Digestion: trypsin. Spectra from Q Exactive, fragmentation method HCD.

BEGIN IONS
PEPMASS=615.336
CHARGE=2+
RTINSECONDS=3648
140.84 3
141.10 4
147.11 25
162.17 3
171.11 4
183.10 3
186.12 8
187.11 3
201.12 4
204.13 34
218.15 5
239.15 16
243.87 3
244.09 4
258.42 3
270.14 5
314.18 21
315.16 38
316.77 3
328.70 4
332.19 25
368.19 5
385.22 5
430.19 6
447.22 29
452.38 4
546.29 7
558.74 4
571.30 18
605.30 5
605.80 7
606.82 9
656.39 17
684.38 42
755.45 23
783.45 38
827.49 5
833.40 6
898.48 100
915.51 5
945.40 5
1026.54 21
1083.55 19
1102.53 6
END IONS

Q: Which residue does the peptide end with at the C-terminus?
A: Residue: lysine (K).

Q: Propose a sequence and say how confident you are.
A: {"VREWLVDQGK": 0.99}

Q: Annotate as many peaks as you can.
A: b7 898.48 | b5 684.38 | y3-NH3 315.16 | b6 783.45 | y2 204.13 | y4 447.22 | y3 332.19 | y1 147.11 | a6 755.45 | y3-H2O 314.18 | b8 1026.54 | b9 1083.55 | b4 571.30 | a5 656.39 | b2-NH3 239.15 | precursor-NH3^2 606.82 | y2-H2O 186.12 | y5 546.29 | y4-NH3 430.19 | b3 385.22 | b3-NH3 368.19 | internal DQ 244.09 | y2-NH3 187.11